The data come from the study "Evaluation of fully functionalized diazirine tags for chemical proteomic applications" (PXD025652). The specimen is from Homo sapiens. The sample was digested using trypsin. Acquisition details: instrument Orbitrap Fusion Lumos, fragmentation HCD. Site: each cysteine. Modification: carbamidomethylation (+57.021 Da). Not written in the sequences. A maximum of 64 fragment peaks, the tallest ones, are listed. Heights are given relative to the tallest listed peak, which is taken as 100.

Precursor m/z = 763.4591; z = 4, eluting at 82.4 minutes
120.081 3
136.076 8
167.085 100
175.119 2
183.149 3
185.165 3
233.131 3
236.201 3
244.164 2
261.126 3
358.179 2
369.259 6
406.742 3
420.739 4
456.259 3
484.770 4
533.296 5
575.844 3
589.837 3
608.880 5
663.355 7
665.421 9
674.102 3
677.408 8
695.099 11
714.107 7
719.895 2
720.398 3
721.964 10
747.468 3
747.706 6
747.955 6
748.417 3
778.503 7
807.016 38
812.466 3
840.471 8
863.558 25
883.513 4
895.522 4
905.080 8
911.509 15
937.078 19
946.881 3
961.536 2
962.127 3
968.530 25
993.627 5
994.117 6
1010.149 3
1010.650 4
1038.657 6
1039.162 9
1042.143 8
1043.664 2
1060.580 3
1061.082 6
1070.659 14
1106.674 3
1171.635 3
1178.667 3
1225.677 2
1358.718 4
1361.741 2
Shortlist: {"VIRPPNYAGPLM(ox)LGLLLAVIGGLVYLRR": 0.99}
Modifications: oxidation on M12 | Chemical formula: C143H240N38O33S | Intensity explained: 63% | Cleavages seen: 15 of 27 | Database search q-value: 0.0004 | Protein match: Dolichyl-diphosphooligosaccharide--protein glycosyltransferase subunit MAGT1 (MAGT1, Q9H0U3) | Position in protein: 180-207 | Taxon: Homo sapiens | Observed mass: 3049.807 Da | Order taken from the database: V1-I2, P4-N6, A18-R27
Peaks accounted for: 136.076 imm. Y | 175.119 y1 | 185.165 a2 | 233.131 int LM(ox)-CO | 261.126 int LM(ox) | 358.179 int PLM(ox) | 369.259 b3 | 420.739 b7++ | 456.259 b8++ | 484.770 b9++ | 533.296 b10++ | 589.837 b11++ | 608.880 y11++ | 663.355 b12++ | 665.421 y12++ | 677.408 b6 | 695.099 y19+++ | 714.107 y20+++ | 719.895 b13++ | 720.398 b13++ M+1 | 721.964 y13++ | 778.503 y14++ | 807.016 y15++ | 840.471 b7 | 863.558 y16++ | 883.513 a8 | 905.080 y17-CH4SO++ | 911.509 b8 | 937.078 y17++ | 946.881 y26+++ | 968.530 b9 | 993.627 y18++ | 1010.149 y19-CH4SO++ | 1010.650 y19-CH4SO++ M+1 | 1038.657 y20-CH4SO++ | 1039.162 y20-CH4SO++ M+1 | 1042.143 y19++ | 1070.659 y20++ | 1178.667 b11